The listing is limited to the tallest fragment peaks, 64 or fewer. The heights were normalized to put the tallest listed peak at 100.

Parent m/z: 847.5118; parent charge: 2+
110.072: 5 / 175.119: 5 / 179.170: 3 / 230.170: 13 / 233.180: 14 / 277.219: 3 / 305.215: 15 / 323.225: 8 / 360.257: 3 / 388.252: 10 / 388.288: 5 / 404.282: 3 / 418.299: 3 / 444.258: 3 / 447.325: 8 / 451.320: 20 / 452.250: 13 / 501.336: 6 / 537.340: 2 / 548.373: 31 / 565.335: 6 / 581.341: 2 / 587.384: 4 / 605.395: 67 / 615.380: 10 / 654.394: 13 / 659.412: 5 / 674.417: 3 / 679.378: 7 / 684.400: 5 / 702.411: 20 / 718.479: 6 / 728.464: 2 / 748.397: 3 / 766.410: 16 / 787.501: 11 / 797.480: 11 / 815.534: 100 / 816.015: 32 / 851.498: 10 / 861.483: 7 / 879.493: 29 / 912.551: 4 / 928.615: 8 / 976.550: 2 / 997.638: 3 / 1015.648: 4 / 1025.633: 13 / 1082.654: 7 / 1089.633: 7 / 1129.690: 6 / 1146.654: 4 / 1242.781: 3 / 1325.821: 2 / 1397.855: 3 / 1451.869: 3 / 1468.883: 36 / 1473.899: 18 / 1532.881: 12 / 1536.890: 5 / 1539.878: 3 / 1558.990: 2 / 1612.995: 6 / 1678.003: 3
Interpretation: [TMTpro]-M[Oxidation]INSLPIGPK[TMTpro] [0.99]
PTMs: a TMTpro tag on the N-terminus, oxidation on M1 and a TMTpro tag on K10; Theoretical neutral mass: 1693.0094 Da; Mass error: -0.2 ppm; Intensity explained: 63%; Precursor neutral mass: 1693.009 Da; Order not shown by the fragments: none
Fragment assignments:
110.072: 5 "?" / 175.119: 5 "?" / 179.170: 3 "?" / 230.170: 13 "?" / 233.180: 14 "?" / 277.219: 3 "?" / 305.215: 15 "tag ion" / 323.225: 8 "?" / 360.257: 3 "?" / 388.252: 10 "?" / 388.288: 5 "?" / 404.282: 3 "?" / 418.299: 3 "?" / 444.258: 3 "?" / 447.325: 8 "?" / 451.320: 20 "y1" / 452.250: 13 "b1" / 501.336: 6 "b2-CH4SO" / 537.340: 2 "a2" / 548.373: 31 "y2" / 565.335: 6 "b2" / 581.341: 2 "?" / 587.384: 4 "y3-H2O" / 605.395: 67 "y3" / 615.380: 10 "b3-CH4SO" / 654.394: 13 "?" / 659.412: 5 "?" / 674.417: 3 "?" / 679.378: 7 "b3" / 684.400: 5 "?" / 702.411: 20 "b4-CH4SO" / 718.479: 6 "y4" / 728.464: 2 "?" / 748.397: 3 "b4-H2O" / 766.410: 16 "b4" / 787.501: 11 "?" / 797.480: 11 "?" / 815.534: 100 "y5" / 816.015: 32 "?" / 851.498: 10 "a5" / 861.483: 7 "b5-H2O" / 879.493: 29 "b5" / 912.551: 4 "b6-CH4SO" / 928.615: 8 "y6" / 976.550: 2 "b6" / 997.638: 3 "y7-H2O" / 1015.648: 4 "y7" / 1025.633: 13 "b7-CH4SO" / 1082.654: 7 "b8-CH4SO" / 1089.633: 7 "b7" / 1129.690: 6 "y8" / 1146.654: 4 "b8" / 1242.781: 3 "y9" / 1325.821: 2 "?" / 1397.855: 3 "?" / 1451.869: 3 "?" / 1468.883: 36 "?" / 1473.899: 18 "?" / 1532.881: 12 "?" / 1536.890: 5 "?" / 1539.878: 3 "?" / 1558.990: 2 "?" / 1612.995: 6 "?" / 1678.003: 3 "?"

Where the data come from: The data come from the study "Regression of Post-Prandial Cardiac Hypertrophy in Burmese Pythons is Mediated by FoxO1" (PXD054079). Sample organism: Python bivittatus. Sample details: material: heart ventricle tissue; mixed: pooled feeding timepoints (TMT multiplex). Digestion of the proteins employed trypsin. For these measurements the instrument was Q Exactive HF-X. The software merged each recognised isotope cluster into one peak at charge 1.